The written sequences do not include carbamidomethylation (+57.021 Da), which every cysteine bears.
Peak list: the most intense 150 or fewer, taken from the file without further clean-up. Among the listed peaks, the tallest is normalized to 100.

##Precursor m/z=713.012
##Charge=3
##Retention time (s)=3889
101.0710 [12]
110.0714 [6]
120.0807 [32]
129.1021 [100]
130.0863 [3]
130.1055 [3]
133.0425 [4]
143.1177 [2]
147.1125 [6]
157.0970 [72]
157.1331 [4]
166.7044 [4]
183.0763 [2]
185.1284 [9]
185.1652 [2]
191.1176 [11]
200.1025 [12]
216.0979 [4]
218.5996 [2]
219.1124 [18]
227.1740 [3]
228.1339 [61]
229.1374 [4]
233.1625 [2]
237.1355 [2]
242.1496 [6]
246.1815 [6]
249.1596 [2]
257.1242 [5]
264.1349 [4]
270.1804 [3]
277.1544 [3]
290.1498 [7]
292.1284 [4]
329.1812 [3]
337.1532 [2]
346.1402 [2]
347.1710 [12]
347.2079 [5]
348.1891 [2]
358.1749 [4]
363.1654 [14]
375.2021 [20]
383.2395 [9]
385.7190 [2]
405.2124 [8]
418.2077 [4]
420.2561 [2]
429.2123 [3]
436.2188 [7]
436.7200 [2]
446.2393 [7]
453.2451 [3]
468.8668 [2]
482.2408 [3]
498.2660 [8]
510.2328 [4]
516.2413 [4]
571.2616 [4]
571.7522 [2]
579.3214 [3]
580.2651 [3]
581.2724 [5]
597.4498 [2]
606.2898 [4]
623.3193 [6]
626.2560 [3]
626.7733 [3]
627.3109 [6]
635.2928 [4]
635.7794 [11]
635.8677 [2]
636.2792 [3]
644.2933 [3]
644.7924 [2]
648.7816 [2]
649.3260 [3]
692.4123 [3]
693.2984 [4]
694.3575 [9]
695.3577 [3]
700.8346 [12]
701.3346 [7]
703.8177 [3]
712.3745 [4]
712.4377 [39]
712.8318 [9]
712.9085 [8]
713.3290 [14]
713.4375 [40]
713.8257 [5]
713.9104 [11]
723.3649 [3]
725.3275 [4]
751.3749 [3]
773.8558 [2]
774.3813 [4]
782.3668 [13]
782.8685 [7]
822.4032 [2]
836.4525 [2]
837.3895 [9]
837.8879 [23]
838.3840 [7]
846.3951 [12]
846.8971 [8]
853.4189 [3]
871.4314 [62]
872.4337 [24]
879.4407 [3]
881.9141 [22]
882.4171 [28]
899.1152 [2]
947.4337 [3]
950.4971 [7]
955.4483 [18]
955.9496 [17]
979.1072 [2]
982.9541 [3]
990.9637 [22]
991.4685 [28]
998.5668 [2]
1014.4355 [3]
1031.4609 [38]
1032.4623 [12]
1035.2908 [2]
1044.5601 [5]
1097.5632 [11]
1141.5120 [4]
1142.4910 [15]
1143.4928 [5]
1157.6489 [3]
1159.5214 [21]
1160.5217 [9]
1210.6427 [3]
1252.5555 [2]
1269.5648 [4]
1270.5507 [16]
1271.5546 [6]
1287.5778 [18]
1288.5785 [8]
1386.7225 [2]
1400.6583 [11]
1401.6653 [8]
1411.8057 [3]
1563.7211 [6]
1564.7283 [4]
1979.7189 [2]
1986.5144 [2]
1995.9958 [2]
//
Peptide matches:
1. (carb)-IAFAQYLQQCPFEDHVK, probability 0.99
Mods: carbamylation on the N-terminus
Share of listed intensity explained: 76%
Backbone bonds with an ion: 16 of 16
Protein: Albumin (ALB, P02768)
Residues: 49-65
Neutral mass: 2136.014 Da
Order not fixed by the main ion series: none
Fragment ions: 101.07 imm(Q), 110.07 imm(H), 120.08 imm(F), 129.10 a_1, 130.09 y_1-NH3, 130.11 a_1 13C, 133.04 imm(C(cam)), 147.11 y_1, 157.10 b_1, 191.12 int. AF-CO, 200.10 int. AQ, 219.11 int. AF, 228.13 b_2, 229.14 b_2 13C, 237.14 int. HV, 242.15 int. LQ, 246.18 y_2, 249.16 int. YL-CO, 257.12 int. QQ, 264.13 int. QY-CO, 277.15 int. YL, 290.15 int. AFA, 292.13 int. QY, 347.17 int. FAQ, 347.21 a_3, 363.17 int. AQY, 375.20 b_3, 383.24 y_3, 405.21 int. QYL, 418.21 int. AFAQ, 436.22 y_7²⁺, 436.72 y_7²⁺ 13C, 446.24 b_4, 498.27 y_4, 510.23 int. FAQY, 571.26 y_9-H2O²⁺, 571.75 y_9-NH3²⁺, 580.27 y_9²⁺, 626.26 int. PFEDH, 627.31 y_5, 635.29 y_10-H2O²⁺, 635.78 y_10-NH3²⁺, 636.28 y_10-NH3²⁺ 13C, 644.29 y_10²⁺, 644.79 y_10²⁺ 13C, 700.83 y_11²⁺, 701.33 y_11²⁺ 13C, 725.33 int. PFEDHV, 773.86 y_12-NH3²⁺, 774.38 y_6, 782.37 y_12²⁺, 782.87 y_12²⁺ 13C, 837.39 y_13-H2O²⁺, 837.89 y_13-NH3²⁺, 838.38 y_13-NH3²⁺ 13C, 846.40 y_13²⁺, 846.90 y_13²⁺ 13C, 853.42 y_7-H2O, 871.43 y_7, 872.43 y_7 13C, 881.91 y_14²⁺, 882.42 y_14²⁺ 13C, 955.45 y_15²⁺, 955.95 y_15²⁺ 13C, 990.96 y_16²⁺, 991.47 y_16²⁺ 13C, 1014.44 y_8-NH3, 1031.46 y_8, 1032.46 y_8 13C, 1141.51 y_9-H2O, 1142.49 y_9-NH3, 1143.49 y_9-NH3 13C, 1159.52 y_9, 1160.52 y_9 13C, 1269.56 y_10-H2O, 1270.55 y_10-NH3, 1271.55 y_10-NH3 13C, 1287.58 y_10, 1288.58 y_10 13C, 1400.66 y_11, 1401.67 y_11 13C, 1563.72 y_12, 1564.73 y_12 13C

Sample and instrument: Organism(s): Homo sapiens. Sample conditions: clinical group: histologically normal; time: adult; material: lung; extract: basic reversed-phase peptide fractionation; method: basic reversed-phase fractionation, LTQ Orbitrap Velos; fraction: 01. Frag. method: HCD.